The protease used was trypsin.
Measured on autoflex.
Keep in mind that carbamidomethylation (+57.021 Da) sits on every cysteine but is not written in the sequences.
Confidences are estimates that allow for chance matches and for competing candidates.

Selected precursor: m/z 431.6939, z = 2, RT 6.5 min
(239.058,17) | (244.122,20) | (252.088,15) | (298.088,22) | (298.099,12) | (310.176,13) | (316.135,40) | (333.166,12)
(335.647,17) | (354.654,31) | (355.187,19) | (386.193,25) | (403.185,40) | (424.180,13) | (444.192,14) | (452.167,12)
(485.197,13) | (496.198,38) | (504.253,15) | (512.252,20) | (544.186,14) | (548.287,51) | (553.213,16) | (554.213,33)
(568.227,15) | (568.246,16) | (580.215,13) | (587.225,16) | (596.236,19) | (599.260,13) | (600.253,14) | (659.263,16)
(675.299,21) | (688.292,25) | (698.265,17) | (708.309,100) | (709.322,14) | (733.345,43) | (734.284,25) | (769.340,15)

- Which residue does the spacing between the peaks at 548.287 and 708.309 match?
  The spacing comes out at 160.022. That corresponds to cysteine (C) with carbamidomethylation, residue mass 160.031.

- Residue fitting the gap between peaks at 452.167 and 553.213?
  The gap comes to 101.046. The residue that fits is threonine (T), residue mass 101.048.

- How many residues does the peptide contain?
  The peptide is 7 residues long.

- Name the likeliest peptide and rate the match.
  GPCHTYK, probability 98%

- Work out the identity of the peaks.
  708.309 is y5; 548.287 is y4; 403.185 is y6^2; 496.198 is internal PCHT; 354.654 is y5^2; 698.265 is b6-18; 553.213 is b5; 310.176 is y2; 452.167 is b4

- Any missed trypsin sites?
  No, none.